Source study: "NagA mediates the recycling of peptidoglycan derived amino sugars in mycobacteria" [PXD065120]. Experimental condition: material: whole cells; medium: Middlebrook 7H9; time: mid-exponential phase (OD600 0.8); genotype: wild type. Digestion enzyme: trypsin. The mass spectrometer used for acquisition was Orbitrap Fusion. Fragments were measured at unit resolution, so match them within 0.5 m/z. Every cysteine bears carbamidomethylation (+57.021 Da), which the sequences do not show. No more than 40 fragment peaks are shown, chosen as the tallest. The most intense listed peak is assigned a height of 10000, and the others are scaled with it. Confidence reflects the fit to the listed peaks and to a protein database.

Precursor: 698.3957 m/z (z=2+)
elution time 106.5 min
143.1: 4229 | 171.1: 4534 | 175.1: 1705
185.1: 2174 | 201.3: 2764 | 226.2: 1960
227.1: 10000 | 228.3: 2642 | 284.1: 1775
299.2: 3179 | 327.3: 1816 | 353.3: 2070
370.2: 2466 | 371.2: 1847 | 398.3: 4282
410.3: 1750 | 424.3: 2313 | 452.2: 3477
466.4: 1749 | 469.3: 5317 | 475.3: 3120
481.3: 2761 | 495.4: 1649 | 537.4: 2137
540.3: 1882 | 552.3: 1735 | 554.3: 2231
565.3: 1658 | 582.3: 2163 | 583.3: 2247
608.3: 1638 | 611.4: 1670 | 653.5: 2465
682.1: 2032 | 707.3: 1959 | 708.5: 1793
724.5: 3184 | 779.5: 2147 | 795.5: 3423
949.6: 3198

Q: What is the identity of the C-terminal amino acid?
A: P, proline.

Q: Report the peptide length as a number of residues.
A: The peptide has 15 residues.

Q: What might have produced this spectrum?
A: AVLNAIAAAATLAEP
Estimated probability: 99%

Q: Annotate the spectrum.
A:
a2	143.1
b2	171.1
y2-18	227.1
b3	284.1
a4	370.2
b4	398.3
b5-17	452.2
b5	469.3
a6	554.3
b6-17	565.3
b6	582.3
y6-18	583.3
b7	653.5
b8	724.5
b9	795.5
b11-18	949.6

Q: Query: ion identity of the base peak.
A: m/z 227.1 is identified as y2-18, representing the last 2 residues (EP), charge 1+ after loss of water.

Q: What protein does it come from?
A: Anthranilate synthase component 1 (trpE, A0QX93), residues 510 to 524.